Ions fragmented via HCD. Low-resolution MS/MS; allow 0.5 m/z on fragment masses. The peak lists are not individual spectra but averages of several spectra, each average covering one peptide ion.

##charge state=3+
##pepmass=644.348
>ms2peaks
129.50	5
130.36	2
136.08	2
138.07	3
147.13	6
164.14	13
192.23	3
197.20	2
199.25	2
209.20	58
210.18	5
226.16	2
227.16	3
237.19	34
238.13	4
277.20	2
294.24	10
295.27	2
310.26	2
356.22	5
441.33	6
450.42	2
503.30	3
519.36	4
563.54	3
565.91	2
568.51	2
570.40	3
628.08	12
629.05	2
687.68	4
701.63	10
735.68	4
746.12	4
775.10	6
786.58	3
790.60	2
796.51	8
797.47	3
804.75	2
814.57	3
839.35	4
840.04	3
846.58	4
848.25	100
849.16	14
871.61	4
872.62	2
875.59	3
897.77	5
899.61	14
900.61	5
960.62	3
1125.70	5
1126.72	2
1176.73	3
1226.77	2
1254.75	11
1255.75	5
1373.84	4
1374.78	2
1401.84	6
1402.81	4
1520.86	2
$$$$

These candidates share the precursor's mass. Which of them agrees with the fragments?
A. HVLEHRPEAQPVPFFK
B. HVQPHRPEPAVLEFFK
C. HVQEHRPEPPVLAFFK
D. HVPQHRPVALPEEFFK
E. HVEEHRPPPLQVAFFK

D fits best.

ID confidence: firm
Peak assignments:
y1	147.13
a2	209.20
b2	237.19
y2-NH3	277.20
y2	294.24
y3	441.33
b10 2+	568.51
y4	570.40
y12 2+	735.68
b13 2+	746.12
y13-H2O 2+	790.60
y6	796.51
y6 13C	797.47
y14 2+	848.25
y15 2+	897.77
y10	1176.73